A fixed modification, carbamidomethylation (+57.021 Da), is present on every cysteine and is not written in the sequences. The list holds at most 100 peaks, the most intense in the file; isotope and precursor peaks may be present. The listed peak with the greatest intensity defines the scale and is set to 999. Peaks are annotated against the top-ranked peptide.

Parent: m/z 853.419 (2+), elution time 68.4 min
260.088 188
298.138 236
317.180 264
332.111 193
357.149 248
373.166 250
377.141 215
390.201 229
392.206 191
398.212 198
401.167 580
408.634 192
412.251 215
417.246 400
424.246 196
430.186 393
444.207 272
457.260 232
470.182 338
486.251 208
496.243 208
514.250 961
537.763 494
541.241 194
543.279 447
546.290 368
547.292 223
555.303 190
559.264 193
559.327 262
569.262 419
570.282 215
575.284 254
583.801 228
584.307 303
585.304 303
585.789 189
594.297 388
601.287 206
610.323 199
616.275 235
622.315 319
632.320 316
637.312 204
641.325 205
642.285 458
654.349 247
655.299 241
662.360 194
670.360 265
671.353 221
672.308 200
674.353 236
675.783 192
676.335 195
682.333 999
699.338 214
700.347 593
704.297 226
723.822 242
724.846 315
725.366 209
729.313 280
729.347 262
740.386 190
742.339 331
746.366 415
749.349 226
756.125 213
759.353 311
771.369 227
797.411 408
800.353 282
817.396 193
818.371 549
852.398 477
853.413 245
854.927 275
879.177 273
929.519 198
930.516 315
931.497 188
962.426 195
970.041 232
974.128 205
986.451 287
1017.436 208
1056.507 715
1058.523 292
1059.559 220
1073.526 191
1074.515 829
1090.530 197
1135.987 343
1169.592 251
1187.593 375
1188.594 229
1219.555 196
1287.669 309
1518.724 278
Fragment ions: 317.180 y4+; 632.320 y7+ +LSD; 401.167 b4+; 514.250 b5+ +L; 601.287 b6+ +S; 700.347 b7+ +V; 1074.515 b10+ +STW; 1187.593 b11+ +L; 1287.669 y13-H2O+; 496.243 b5-H2O+; 682.333 b7-H2O+; 1056.507 b10-H2O+; 1169.592 b11-H2O+; 853.413 p++; 260.088 SDG internal; 1188.594 b11+ M+1
Top hit: IGDDLSVSTWLSDGAVA (confidence 90%)
Chemical formula: C74H116N18O28
Theoretical neutral mass: 1704.8206 Da
Explained intensity: 25%
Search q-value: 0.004
Taxon: Homo sapiens
Specificity: one end was not made by the enzyme
Order not shown by the fragments: I1-D4, S8-W10, S12-D13, G14-A17

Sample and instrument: The specimen is from Homo sapiens. Conditions of this sample: strain: FreeStyle 293-F; material: cells; treatment: vehicle (DMSO); time: 10 min. The proteins were cleaved with trypsin.